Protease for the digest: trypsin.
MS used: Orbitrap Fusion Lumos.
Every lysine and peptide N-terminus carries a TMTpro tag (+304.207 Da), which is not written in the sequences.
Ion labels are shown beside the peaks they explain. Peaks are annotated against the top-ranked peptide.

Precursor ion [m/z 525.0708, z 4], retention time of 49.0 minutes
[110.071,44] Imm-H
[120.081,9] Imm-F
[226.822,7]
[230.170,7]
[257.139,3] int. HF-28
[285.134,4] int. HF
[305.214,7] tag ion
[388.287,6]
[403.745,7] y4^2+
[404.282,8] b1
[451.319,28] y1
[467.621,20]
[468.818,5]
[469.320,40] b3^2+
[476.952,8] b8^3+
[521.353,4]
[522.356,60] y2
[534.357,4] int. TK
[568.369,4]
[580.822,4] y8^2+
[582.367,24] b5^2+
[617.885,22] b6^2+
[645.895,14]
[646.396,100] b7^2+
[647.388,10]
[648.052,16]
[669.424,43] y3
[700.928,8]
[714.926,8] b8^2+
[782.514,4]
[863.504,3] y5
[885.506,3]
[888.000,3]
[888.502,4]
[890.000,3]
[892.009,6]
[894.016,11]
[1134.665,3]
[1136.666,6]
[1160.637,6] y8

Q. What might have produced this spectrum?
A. VTKPEAGHFAK
Posterior probability: 99%

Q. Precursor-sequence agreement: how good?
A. A theoretical m/z of 525.0714 puts the error at -1.1 ppm.